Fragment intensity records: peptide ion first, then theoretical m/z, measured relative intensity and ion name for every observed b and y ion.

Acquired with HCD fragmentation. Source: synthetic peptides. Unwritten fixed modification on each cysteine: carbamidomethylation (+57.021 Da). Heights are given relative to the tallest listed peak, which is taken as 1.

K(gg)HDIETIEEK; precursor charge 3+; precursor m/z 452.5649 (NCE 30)
147.113 <0.290> "y1"
190.606 <0.020> "b2++"
203.103 <0.010> "y3++"
248.119 <0.090> "b3++"
259.645 <0.120> "y4++"
276.155 <0.670> "y2"
304.661 <0.040> "b4++"
310.169 <0.120> "y5++"
369.182 <0.100> "b5++"
380.204 <0.080> "b2"
405.198 <0.630> "y3"
419.706 <0.040> "b6++"
431.232 <0.020> "y7++"
476.248 <0.010> "b7++"
495.231 <0.160> "b3"
518.282 <0.600> "y4"
557.275 <0.580> "y9++"
608.315 <0.120> "b4"
619.330 <1.000> "y5"
737.358 <0.080> "b5"
748.372 <0.300> "y6"
838.405 <0.100> "b6"
861.456 <0.100> "y7"
951.489 <0.010> "b7"
976.483 <0.220> "y8"
1113.542 <0.070> "y9"

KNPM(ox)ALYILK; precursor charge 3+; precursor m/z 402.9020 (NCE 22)
147.113 <0.120> "y1"
187.144 <0.020> "y3++"
244.120 <0.230> "b4++"
260.197 <0.210> "y2"
268.676 <0.070> "y4++"
279.639 <0.110> "b5++"
325.218 <0.040> "y5++"
336.181 <0.040> "b6++"
340.198 <0.060> "b3"
373.281 <0.170> "y3"
417.713 <0.020> "b7++"
482.780 <0.070> "y8++"
487.233 <0.180> "b4"
530.797 <0.010> "b9++"
536.344 <1.000> "y4"
558.270 <0.770> "b5"
649.428 <0.170> "y5"
671.354 <0.110> "b6"
720.465 <0.150> "y6"
834.418 <0.040> "b7"
947.502 <0.020> "b8"

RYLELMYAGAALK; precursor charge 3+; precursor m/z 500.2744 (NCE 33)
147.113 <0.120> "y1"
260.197 <0.150> "y2"
265.668 <0.010> "y6++"
281.653 <0.010> "b4++"
320.172 <0.030> "b2"
331.234 <0.120> "y3"
347.200 <0.040> "y7++"
402.271 <0.050> "y4"
433.256 <0.110> "b3"
459.293 <0.490> "y5"
530.330 <0.640> "y6"
562.298 <0.900> "b4"
675.382 <1.000> "b5"
693.393 <0.660> "y7"
806.423 <0.540> "b6"
824.433 <0.100> "y8"
969.486 <0.060> "b7"

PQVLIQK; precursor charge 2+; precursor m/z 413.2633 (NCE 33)
147.113 <0.730> "y1"
226.119 <1.000> "b2"
275.171 <0.330> "y2"
325.187 <0.790> "b3"
388.255 <0.300> "y3"
438.271 <0.710> "b4"
501.340 <0.230> "y4"
551.355 <0.150> "b5"
600.408 <0.320> "y5"
728.466 <0.210> "y6"

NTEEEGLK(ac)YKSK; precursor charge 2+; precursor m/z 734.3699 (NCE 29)
147.113 <0.130> "y1"
216.098 <0.830> "b2"
234.145 <0.470> "y2"
345.140 <0.180> "b3"
362.240 <0.270> "y3"
433.261 <0.020> "y7++"
474.183 <0.210> "b4"
497.782 <0.020> "y8++"
525.303 <0.460> "y4"
562.303 <0.110> "y9++"
603.226 <0.100> "b5"
626.825 <0.670> "y10++"
677.348 <0.770> "y11++"
695.409 <0.450> "y5"
773.331 <0.070> "b7"
808.493 <0.180> "y6"
865.514 <1.000> "y7"
943.437 <0.080> "b8"
994.557 <0.710> "y8"
1106.500 <0.100> "b9"
1123.599 <0.960> "y9"
1252.642 <0.740> "y10"
1321.627 <0.060> "b11"

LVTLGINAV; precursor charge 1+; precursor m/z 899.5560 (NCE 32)
189.123 <0.060> "y2"
213.160 <0.500> "b2"
303.166 <0.300> "y3"
314.207 <0.990> "b3"
416.250 <0.070> "y4"
427.292 <0.090> "b4"
473.272 <0.080> "y5"
484.313 <1.000> "b5"
586.356 <0.180> "y6"
597.397 <0.260> "b6"
687.404 <0.120> "y7"
711.440 <0.110> "b7"
782.477 <0.250> "b8"

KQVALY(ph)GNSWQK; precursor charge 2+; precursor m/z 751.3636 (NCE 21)
147.113 <0.250> "y1"
257.161 <0.240> "b2"
275.171 <0.080> "y2"
356.229 <0.760> "b3"
427.266 <0.370> "b4"
540.350 <0.360> "b5"
678.311 <0.410> "b11++"
687.316 <0.920> "y11++"
719.347 <0.430> "y6"
783.380 <0.130> "b6"
954.444 <0.080> "b8"
962.377 <0.460> "y7"
1075.461 <0.480> "y8"
1146.498 <1.000> "y9"
1227.556 <0.240> "b10"
1245.566 <0.610> "y10"
1355.614 <0.120> "b11"
1373.625 <0.100> "y11"

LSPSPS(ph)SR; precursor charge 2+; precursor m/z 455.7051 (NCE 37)
175.119 <1.000> "y1"
201.123 <0.860> "b2"
262.151 <0.760> "y2"
263.605 <0.630> "y4++"
307.121 <0.140> "y5++"
355.647 <0.350> "y6++"
526.202 <0.180> "y4"
613.234 <0.250> "y5"
710.287 <0.120> "y6"

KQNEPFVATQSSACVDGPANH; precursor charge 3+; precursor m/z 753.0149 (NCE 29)
156.077 <0.733> "y1"
270.120 <0.267> "y2"
422.222 <0.200> "b7++"
435.182 <0.200> "y8++"
438.210 <0.400> "y4"
457.740 <0.200> "b8++"
495.231 <1.000> "y5"
500.246 <0.400> "b4"
572.293 <0.133> "b10++"
597.299 <0.133> "b5"
610.258 <0.933> "y6"
615.809 <0.133> "b11++"
709.326 <0.600> "y7"
744.367 <1.000> "b6"
843.436 <0.733> "b7"
869.357 <0.600> "y8"
914.473 <0.667> "b8"
940.394 <0.400> "y9"
1015.521 <0.267> "b9"
1027.426 <0.333> "y10"
1114.458 <0.467> "y11"
1143.579 <0.133> "b10"
1242.517 <0.067> "y12"